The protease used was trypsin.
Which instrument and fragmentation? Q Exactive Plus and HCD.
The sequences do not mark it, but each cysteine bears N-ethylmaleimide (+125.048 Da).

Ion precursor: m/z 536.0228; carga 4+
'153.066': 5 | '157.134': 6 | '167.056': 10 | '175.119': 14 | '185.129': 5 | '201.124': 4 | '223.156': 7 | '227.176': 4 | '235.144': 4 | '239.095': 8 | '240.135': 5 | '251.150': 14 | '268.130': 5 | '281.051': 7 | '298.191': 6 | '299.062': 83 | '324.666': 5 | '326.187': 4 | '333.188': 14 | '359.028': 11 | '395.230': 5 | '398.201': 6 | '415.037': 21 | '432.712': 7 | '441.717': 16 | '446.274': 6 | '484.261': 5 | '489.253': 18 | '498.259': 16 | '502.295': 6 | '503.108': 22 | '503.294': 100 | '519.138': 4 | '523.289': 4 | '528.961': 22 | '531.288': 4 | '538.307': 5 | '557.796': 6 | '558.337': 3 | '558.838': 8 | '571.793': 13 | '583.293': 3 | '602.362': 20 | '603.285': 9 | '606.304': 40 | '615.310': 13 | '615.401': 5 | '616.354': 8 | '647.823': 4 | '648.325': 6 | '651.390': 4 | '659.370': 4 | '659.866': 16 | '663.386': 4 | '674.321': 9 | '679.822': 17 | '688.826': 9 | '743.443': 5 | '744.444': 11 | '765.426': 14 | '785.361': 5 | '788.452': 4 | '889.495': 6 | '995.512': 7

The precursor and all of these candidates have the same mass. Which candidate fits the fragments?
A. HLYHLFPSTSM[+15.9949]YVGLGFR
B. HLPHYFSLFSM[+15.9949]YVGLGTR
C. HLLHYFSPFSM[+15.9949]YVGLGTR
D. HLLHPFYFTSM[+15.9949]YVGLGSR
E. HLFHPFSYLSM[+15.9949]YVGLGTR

B, namely HLPHYFSLFSM[+15.9949]YVGLGTR. Matches (b and y ions) = 4 for A, 16 for B, 12 for C, 2 for D and 10 for E.

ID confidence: 0.99
What each peak is: 503.294 y5; 606.304 b10-H2O 2+; 602.362 y6; 489.253 b8-H2O 2+; 679.822 b11-H2O 2+; 441.717 b7 2+; 498.259 b8 2+; 333.188 y3; 175.119 y1; 765.426 y7; 251.150 b2; 615.310 b10 2+; 571.793 b9 2+; 688.826 b11 2+; 223.156 a2; 432.712 b7-H2O 2+; 995.512 b8; 398.201 b6 2+; 648.325 b5; 446.274 y4; 324.666 b5 2+; 201.124 internal SL